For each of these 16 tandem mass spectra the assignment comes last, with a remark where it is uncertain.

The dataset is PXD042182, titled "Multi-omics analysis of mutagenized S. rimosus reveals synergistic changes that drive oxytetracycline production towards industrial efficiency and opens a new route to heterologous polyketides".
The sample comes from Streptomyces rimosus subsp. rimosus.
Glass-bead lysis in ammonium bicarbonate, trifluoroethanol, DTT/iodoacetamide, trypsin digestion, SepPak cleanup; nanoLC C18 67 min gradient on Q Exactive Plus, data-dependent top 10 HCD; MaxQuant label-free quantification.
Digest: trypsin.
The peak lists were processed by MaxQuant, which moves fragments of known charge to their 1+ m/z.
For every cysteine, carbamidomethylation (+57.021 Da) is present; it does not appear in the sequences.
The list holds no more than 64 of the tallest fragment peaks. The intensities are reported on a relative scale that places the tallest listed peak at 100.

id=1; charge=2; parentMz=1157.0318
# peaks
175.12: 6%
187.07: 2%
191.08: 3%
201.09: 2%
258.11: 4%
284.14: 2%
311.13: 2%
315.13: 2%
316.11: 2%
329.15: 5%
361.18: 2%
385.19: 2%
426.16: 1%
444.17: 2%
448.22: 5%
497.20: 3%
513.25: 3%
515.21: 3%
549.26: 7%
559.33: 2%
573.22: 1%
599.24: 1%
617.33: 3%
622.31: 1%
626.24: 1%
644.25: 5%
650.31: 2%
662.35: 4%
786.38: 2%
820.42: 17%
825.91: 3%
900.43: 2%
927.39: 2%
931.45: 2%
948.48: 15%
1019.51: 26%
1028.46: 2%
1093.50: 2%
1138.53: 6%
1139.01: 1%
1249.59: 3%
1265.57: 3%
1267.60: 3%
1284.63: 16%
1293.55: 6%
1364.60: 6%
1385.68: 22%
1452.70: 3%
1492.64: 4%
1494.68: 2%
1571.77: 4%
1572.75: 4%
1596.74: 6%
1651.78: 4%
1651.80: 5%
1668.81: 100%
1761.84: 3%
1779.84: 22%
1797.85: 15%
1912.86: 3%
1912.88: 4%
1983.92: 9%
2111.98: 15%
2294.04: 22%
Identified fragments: y1 = 175.12; y3 = 361.18; y4 = 448.22; y5 = 549.26; y6 = 662.35; y8 = 820.42; y9 = 948.48; y10 = 1019.51; y12 = 1284.63; y13 = 1385.68; y14 = 1571.77; y14++ = 786.38; y15 = 1668.81; y16 = 1797.85; y17 = 1912.88; y18 = 1983.92; y20 = 2111.98; b2 = 201.09; b3 = 258.11; b4 = 329.15; b6 = 515.21; b7 = 644.25; b9 = 927.39; b12 = 1293.55; b13 = 1364.60; b14 = 1492.64; y9-NH3 = 931.45; y12-NH3 = 1267.60; y15-NH3 = 1651.78; y15-H2O++ = 825.91; y16-H2O = 1779.84; b4-H2O = 311.13; b6-H2O = 497.20; b7-H2O = 626.24; int. EG = 187.07; int. PW = 284.14; int. GAAD = 315.13; int. ADE = 316.11; int. PWT = 385.19; int. PWTQ = 513.25; int. PWTQH = 650.31
Top candidate: AEGAADEPWTQHAQGTLTSGER via the M+1 peak (prob. 99%)
Theoretical neutral mass: 2311.0465 Da
Explained intensity: 81%

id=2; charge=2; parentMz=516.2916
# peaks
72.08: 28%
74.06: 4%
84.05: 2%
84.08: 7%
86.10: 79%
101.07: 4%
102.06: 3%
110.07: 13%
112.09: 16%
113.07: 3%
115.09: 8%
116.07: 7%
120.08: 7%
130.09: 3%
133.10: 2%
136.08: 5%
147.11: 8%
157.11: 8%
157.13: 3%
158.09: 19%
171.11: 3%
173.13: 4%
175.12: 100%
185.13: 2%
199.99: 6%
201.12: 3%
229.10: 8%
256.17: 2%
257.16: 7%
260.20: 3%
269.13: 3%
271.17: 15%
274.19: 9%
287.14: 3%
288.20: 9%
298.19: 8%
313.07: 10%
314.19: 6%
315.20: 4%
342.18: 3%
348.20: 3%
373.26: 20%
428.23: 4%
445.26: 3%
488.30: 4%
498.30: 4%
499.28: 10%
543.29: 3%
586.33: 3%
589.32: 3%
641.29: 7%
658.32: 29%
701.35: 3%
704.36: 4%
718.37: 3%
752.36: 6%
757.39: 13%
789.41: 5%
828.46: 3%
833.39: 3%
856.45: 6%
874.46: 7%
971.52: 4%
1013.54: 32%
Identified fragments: y1 = 175.12; y2 = 274.19; y3 = 373.26; y6 = 704.36; y8 = 874.46; b5 = 543.29; b6 = 658.32; b7 = 757.39; b8 = 856.45; y1-H2O = 157.11; y1-NH3 = 158.09; y2-NH3 = 257.16; b6-NH3 = 641.29; a8 = 828.46; int. GL = 171.11; int. LS-CO = 173.13; int. LS = 201.12; immonium V = 72.08; immonium E-H2O = 84.05; immonium L/I = 86.10; immonium E = 102.06; immonium R-NH3 = 112.09
Top candidate: RGLSEDVVR via the M+1 peak (prob. 90%)
Theoretical neutral mass: 1029.5567 Da
Explained intensity: 60%

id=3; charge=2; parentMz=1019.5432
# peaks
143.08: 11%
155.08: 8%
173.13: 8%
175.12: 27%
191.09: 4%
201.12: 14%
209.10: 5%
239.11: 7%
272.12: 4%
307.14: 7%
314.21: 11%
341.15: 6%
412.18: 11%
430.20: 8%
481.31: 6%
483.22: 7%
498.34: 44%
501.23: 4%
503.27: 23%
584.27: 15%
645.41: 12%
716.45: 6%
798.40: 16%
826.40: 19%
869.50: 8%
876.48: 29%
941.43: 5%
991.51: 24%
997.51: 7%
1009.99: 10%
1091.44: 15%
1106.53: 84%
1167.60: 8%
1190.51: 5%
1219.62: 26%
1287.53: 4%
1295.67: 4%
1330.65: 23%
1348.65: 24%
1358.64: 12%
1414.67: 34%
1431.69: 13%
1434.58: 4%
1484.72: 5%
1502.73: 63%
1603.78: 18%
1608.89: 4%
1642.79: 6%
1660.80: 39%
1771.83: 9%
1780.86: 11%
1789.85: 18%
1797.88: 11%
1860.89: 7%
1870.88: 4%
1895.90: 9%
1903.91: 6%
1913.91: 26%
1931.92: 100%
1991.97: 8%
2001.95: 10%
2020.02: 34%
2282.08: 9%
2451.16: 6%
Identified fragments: -
Top candidate: unassigned

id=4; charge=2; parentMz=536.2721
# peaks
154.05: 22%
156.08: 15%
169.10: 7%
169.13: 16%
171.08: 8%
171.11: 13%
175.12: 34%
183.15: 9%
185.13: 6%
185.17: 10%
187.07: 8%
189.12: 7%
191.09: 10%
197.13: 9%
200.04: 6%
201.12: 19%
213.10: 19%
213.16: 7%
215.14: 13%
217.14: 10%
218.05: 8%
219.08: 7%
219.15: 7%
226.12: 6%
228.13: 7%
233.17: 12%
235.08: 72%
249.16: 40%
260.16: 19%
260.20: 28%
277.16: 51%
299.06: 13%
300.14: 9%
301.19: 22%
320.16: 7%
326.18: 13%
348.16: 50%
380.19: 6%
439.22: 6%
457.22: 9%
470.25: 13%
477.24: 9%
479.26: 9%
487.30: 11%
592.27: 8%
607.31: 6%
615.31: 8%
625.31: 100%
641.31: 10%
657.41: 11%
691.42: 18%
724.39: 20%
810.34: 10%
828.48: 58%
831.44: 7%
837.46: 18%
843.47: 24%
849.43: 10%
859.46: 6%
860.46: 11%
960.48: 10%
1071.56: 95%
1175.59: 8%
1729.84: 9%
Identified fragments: y1 = 156.08; y2 = 213.10; y3 = 326.18; y4 = 457.22; y6 = 625.31; y7 = 724.39; y8 = 837.46; b2 = 235.08; b3 = 348.16; b6 = 615.31; b2-CH4SO = 171.08; a3 = 320.16; int. PAM = 300.14
Top candidate: SM(ox)IVPAMLGH (prob. 99%)
Theoretical neutral mass: 1070.5253 Da
Explained intensity: 31%

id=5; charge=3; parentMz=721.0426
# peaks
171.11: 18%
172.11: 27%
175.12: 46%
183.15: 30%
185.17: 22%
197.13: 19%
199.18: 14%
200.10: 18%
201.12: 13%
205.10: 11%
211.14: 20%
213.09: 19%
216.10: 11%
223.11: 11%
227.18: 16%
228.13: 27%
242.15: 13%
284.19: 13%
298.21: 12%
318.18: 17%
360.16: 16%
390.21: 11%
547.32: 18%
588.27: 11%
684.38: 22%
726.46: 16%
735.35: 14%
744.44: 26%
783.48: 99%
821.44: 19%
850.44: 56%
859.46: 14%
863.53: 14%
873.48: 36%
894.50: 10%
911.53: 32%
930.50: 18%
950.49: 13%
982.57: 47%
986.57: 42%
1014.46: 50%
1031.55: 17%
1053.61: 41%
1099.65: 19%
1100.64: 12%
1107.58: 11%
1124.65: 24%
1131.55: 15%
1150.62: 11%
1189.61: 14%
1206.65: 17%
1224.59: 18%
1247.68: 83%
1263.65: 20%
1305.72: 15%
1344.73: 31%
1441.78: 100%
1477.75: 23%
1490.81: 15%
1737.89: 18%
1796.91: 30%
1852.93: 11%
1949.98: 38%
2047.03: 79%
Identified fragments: y1 = 175.12; y5 = 547.32; y6 = 684.38; y7 = 821.44; y8 = 950.49; y11 = 1263.65; y13 = 1477.75; y15 = 1737.89; y16 = 1852.93; y17 = 1949.98; y18 = 2047.03; b2 = 211.14; a2 = 183.15; int. PDF = 360.16; int. PDFLD = 588.27
Top candidate: IPPDFLDVAELEHHATSLR via the M+1 peak (prob. 99%)
Theoretical neutral mass: 2159.1011 Da
Explained intensity: 24%

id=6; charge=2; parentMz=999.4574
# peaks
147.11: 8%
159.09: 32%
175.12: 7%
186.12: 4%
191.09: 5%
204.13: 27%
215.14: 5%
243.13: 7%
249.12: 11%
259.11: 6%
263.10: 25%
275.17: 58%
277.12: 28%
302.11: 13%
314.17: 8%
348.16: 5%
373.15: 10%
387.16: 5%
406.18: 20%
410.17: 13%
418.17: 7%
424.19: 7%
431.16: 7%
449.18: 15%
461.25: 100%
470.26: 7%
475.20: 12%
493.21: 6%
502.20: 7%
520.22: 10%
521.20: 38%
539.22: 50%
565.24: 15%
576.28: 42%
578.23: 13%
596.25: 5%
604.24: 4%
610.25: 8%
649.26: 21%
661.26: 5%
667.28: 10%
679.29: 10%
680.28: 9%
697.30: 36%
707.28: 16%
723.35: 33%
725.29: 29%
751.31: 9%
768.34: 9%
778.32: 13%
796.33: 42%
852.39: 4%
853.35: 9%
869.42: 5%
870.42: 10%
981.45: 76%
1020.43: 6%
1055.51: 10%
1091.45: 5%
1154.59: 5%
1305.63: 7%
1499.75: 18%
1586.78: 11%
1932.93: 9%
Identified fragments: y1 = 147.11; b9 = 1020.43; b10 = 1091.45
Top candidate: MFGFEHDGVAPDLVTM(ox)SK via the M+1 peak (prob. 25%); else something unlisted (prob. 75%)

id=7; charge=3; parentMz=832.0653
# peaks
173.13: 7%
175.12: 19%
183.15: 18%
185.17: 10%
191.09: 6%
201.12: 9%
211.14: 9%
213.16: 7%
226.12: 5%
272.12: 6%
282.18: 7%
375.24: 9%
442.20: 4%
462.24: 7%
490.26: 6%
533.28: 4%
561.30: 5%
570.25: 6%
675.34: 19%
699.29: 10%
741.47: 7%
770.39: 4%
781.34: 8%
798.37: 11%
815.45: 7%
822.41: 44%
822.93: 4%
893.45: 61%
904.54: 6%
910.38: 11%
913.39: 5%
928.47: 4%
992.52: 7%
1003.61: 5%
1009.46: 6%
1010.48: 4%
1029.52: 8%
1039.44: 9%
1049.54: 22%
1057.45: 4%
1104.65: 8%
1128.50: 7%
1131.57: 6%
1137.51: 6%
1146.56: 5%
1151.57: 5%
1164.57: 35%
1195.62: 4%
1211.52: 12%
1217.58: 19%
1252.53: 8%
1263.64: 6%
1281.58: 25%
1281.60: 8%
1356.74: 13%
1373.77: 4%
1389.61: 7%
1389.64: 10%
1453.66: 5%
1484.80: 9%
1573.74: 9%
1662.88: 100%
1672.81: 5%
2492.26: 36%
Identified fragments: y1 = 175.12; y3 = 375.24; y4 = 490.26; y5 = 561.30; y6 = 675.34; y7 = 822.41; y8 = 893.45; y9 = 992.52; y10 = 1049.54; y11 = 1164.57; y12 = 1263.64; b4 = 442.20; b6 = 570.25; b7 = 699.29; b8 = 798.37; b9 = 913.39; b11 = 1057.45; b12 = 1128.50; y11-H2O = 1146.56; b8-NH3 = 781.34; b11-H2O = 1039.44; b13-H2O = 1211.52; int. TV-CO = 173.13; int. TV = 201.12; int. PQ = 226.12; int. VDG = 272.12
Top candidate: SPQEGAEVDSGATVDGVAFNADTVR via the M+2 peak (prob. 90%)
Theoretical neutral mass: 2491.1463 Da
Explained intensity: 45%

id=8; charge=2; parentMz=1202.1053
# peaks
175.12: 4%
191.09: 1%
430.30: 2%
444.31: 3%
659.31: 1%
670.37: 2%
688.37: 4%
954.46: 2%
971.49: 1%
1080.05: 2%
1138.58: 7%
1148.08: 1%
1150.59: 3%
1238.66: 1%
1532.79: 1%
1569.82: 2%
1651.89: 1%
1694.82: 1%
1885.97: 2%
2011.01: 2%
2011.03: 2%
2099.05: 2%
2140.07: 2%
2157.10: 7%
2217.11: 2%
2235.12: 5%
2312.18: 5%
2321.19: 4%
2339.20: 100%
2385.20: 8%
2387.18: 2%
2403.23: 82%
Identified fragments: y1 = 175.12; y3 = 444.31; y5 = 688.37; y8 = 971.49; y11 = 1238.66; y17 = 1885.97; y20 = 2157.10; y5-H2O = 670.37; y8-NH3 = 954.46; y10-NH3 = 1150.59; y20-NH3 = 2140.07
Top candidate: M(ox)VPSSLGVSQYAPVPADEDLRR (prob. 90%)
Theoretical neutral mass: 2402.1900 Da
Explained intensity: 11%

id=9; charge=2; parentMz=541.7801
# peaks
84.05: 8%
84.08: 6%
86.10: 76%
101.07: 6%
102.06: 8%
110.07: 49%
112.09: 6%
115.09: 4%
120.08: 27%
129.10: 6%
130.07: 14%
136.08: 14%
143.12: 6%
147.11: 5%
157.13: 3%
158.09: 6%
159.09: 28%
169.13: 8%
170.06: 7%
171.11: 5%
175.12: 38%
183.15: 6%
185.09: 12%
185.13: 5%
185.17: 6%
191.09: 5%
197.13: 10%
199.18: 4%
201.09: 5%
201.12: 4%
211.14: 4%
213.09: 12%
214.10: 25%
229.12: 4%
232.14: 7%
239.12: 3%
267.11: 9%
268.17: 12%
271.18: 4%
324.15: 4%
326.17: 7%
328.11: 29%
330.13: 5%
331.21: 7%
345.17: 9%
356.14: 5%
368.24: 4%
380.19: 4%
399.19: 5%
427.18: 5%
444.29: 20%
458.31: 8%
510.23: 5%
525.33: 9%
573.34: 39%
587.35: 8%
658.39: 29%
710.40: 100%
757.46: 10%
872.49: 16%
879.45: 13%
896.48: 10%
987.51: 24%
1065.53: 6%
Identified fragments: y1 = 175.12; y2 = 232.14; y3 = 331.21; y4 = 444.29; y5 = 573.34; y6 = 710.40; y7 = 896.48; b3 = 510.23; y1-NH3 = 158.09; y7-NH3 = 879.45; a2 = 345.17; int. HE-CO = 239.12; int. HE = 267.11; int. WH = 324.15; int. HEI = 380.19; immonium E-H2O = 84.05; immonium L/I = 86.10; immonium E = 102.06; immonium H = 110.07; immonium R-NH3 = 112.09; immonium W = 159.09
Top candidate: WWHEIVGR (prob. 99%)
Theoretical neutral mass: 1081.5457 Da
Explained intensity: 53%

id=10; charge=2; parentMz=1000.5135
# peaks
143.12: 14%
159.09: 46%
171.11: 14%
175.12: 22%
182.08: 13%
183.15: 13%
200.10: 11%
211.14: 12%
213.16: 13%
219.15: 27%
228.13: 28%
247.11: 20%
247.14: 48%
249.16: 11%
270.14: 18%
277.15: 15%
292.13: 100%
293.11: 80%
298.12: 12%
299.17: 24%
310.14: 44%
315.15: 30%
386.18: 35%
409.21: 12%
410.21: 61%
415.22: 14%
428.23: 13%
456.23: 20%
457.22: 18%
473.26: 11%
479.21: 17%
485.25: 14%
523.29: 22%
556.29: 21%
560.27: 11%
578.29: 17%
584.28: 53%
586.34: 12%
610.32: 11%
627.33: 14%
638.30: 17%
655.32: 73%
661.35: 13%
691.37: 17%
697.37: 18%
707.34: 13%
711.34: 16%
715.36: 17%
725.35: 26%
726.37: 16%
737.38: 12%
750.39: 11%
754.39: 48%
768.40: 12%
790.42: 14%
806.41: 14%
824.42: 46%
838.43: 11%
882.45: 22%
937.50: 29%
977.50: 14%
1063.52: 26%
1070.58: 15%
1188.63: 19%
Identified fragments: y1 = 182.08; y2 = 310.14; y3 = 409.21; y9 = 1063.52; b2 = 247.14; b3 = 410.21; b4 = 523.29; b5 = 610.32; b6 = 725.35; b7 = 824.42; b8 = 937.50; y2-H2O = 292.13; y2-NH3 = 293.11; b6-H2O = 707.34; b7-H2O = 806.41; b11-H2O = 1188.63; a2 = 219.15; int. PTA = 270.14; int. QAV = 299.17; int. AWQ = 386.18; int. LSDV = 415.22; int. PTAW = 456.23; int. AWQA = 457.22; int. YLSD = 479.21; int. WQAV = 485.25; int. PTAWQ = 584.28; int. PTAWQA = 655.32; immonium W = 159.09
Top candidate: FVYLSDVLPTAWQAVQY (prob. 99%)
Theoretical neutral mass: 1999.0091 Da
Explained intensity: 61%

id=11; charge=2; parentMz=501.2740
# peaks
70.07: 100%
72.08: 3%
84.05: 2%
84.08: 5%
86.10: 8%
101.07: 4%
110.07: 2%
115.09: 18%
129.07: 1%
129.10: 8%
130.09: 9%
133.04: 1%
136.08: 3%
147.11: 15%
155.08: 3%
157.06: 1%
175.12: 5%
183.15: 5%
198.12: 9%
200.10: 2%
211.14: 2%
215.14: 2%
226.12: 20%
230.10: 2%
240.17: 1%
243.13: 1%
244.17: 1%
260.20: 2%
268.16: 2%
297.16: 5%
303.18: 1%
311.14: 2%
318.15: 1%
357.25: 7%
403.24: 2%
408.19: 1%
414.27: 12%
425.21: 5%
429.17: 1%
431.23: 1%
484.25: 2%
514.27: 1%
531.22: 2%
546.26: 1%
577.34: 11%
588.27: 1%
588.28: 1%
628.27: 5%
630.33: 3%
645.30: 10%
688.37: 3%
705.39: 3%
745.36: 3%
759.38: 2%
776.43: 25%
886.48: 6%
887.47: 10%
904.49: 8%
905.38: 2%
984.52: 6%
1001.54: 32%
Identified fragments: y1 = 147.11; y2 = 260.20; y3 = 357.25; y4 = 414.27; y5 = 577.34; y6 = 705.39; y7 = 776.43; y8 = 904.49; b2 = 226.12; b3 = 297.16; b4 = 425.21; b5 = 588.28; b6 = 645.30; y1-H2O = 129.10; y1-NH3 = 130.09; y6-NH3 = 688.37; y8-NH3 = 887.47; b4-NH3 = 408.19; b6-NH3 = 628.27; a2 = 198.12; parent = 1001.54; int. GP = 155.08; int. PI-CO = 183.15; int. QA = 200.10; int. PI = 211.14; int. GPI = 268.16; int. YGP = 318.15; int. YGPI = 431.23; immonium P = 70.07; immonium Q-NH3 = 84.05; immonium K-NH3 = 84.08; immonium L/I = 86.10; immonium Q = 101.07; immonium Y = 136.08
Top candidate: PQAQYGPIK (prob. 99%)
Theoretical neutral mass: 1000.5342 Da
Explained intensity: 82%

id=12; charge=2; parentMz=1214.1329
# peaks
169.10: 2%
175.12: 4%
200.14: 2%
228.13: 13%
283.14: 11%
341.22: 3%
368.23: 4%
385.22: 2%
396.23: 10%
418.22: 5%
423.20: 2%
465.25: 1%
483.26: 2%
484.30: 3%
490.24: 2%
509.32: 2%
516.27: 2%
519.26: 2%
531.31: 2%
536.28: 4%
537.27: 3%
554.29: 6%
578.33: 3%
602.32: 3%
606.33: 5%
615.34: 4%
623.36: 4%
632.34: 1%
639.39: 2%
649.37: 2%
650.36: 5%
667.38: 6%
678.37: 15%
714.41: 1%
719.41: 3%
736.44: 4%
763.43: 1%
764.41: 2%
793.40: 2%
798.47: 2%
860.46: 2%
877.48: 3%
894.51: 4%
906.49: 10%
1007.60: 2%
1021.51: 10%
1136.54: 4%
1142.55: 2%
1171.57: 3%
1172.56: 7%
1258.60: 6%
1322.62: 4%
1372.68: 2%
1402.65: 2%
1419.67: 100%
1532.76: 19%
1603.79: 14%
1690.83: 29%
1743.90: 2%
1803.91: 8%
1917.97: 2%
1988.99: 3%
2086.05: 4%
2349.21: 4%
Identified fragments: y1 = 175.12; y3 = 418.22; y4 = 531.31; y5 = 678.37; y6 = 793.40; y7 = 906.49; y8 = 1021.51; y9 = 1136.54; y10 = 1322.62; y11 = 1419.67; y12 = 1532.76; y13 = 1603.79; y14 = 1690.83; y15 = 1803.91; y16 = 1917.97; y17 = 1988.99; y18 = 2086.05; b2 = 228.13; b3 = 341.22; b6 = 623.36; b7 = 736.44; b9 = 894.51; b10 = 1007.60; y11-NH3 = 1402.65; b6-NH3 = 606.33; b7-NH3 = 719.41; b9-NH3 = 877.48; a2 = 200.14; int. PA = 169.10; int. PAN = 283.14; int. NLPA = 396.23; int. PANLS = 483.26; int. PANLSA = 554.29
Top candidate: INLPANLSALPWDDLDFLGWR via the M+1 peak (prob. 99%)
Theoretical neutral mass: 2425.2430 Da
Explained intensity: 78%

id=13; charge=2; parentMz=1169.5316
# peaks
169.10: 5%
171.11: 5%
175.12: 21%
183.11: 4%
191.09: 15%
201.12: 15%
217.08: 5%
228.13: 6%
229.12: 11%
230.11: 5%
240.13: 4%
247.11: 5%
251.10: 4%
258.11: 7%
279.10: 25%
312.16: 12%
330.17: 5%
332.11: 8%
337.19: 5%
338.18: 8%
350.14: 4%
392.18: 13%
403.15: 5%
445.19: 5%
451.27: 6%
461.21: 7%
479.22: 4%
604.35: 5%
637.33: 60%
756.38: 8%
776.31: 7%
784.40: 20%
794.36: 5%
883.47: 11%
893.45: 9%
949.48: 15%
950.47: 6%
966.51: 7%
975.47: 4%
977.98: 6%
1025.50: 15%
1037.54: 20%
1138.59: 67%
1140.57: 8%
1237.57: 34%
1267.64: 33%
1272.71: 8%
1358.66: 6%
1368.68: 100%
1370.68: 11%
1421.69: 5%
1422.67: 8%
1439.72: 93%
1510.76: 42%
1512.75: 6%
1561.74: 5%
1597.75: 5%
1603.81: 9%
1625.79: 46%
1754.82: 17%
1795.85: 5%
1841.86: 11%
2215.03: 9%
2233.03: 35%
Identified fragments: y1 = 175.12; y5 = 637.33; y9 = 1025.50; y11 = 1237.57; y8-H2O = 950.47
Top candidate: DPGTLSQDTWPN(deam)GTTEDSLFR (prob. 40%); else something unlisted (prob. 60%)

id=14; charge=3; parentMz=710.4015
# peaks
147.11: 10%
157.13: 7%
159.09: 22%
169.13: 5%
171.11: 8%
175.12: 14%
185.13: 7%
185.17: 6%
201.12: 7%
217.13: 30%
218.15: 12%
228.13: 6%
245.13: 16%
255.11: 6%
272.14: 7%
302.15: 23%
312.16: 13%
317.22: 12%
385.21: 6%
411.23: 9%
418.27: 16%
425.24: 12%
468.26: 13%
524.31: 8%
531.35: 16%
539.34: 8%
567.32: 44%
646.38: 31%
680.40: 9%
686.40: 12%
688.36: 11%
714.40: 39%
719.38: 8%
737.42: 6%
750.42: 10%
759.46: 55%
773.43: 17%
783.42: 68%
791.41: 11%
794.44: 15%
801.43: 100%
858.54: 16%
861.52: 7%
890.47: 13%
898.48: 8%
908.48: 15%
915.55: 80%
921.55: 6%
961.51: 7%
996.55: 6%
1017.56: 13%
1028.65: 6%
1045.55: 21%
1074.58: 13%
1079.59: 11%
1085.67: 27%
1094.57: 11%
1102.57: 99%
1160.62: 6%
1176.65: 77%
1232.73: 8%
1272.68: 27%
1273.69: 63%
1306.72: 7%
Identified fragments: y1 = 147.11; y5 = 567.32; y6 = 680.40; y7 = 737.42; y8 = 794.44; y9 = 908.48; y10 = 1094.57; b2 = 185.13; b9 = 921.55; y9-H2O = 890.47; a2 = 157.13; immonium W = 159.09
Top candidate: AILQAPVDLLWNGGIGTYVK via the M+1 peak (prob. 90%)
Theoretical neutral mass: 2127.1728 Da
Explained intensity: 13%

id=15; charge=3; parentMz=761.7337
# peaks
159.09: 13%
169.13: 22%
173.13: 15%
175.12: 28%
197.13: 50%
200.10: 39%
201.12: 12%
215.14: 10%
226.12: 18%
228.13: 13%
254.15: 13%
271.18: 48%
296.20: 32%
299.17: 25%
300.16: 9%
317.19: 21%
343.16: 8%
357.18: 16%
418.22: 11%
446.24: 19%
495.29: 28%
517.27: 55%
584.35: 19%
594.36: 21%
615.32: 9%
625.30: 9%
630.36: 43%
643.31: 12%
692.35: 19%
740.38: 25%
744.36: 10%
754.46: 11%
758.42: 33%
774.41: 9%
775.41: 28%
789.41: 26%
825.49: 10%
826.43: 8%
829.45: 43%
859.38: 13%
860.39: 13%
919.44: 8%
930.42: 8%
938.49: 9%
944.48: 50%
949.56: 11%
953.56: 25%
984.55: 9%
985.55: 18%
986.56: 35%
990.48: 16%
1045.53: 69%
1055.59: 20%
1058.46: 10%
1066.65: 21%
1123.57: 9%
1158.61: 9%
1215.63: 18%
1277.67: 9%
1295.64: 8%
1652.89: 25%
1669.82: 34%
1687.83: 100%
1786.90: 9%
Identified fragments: y1 = 175.12; y3 = 317.19; y4 = 446.24; y5 = 517.27; y6 = 630.36; y7 = 758.42; y8 = 829.45; y9 = 944.48; y10 = 1045.53; y11 = 1158.61; y12 = 1215.63; y18 = 1687.83; y19 = 1786.90; b3 = 200.10; b4 = 299.17; b6 = 495.29; b7 = 594.36; b14 = 1123.57; y18-H2O = 1669.82; a4 = 271.18; int. VP-CO = 169.13; int. VP = 197.13; int. LT = 215.14; int. AGV = 228.13; int. GVP = 254.15; int. VPV = 296.20; int. AEAA = 343.16
Top candidate: AAGVPVVPGSSGSGLTDAQLAEAAR via the M+2 peak (prob. 99%)
Theoretical neutral mass: 2280.1710 Da
Explained intensity: 61%

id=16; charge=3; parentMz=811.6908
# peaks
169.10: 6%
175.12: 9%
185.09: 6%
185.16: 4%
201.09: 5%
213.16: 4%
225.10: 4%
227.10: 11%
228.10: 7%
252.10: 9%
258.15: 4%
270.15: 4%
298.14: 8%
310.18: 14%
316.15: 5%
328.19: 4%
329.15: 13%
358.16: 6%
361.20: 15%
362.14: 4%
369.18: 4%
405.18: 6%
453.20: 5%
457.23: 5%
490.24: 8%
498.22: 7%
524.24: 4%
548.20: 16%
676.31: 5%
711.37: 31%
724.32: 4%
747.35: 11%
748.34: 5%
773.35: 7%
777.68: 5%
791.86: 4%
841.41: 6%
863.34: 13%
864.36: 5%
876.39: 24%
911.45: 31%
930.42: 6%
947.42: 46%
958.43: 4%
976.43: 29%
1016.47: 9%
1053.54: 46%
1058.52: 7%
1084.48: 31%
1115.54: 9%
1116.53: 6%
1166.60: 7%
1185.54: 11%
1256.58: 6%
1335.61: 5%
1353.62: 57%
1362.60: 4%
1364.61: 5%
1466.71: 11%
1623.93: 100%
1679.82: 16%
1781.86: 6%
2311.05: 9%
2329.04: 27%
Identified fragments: y2 = 310.18; y7 = 711.37; y9 = 911.45; y10 = 1058.52; y11 = 1115.54; y13 = 1362.60; y18++ = 930.42; b3-H2O = 228.10; b4-H2O = 329.15
Top candidate: GSTTPEPEAAESCGFAEGGSTVYK via the M+1 peak (prob. 90%)
Theoretical neutral mass: 2431.0485 Da
Explained intensity: 15%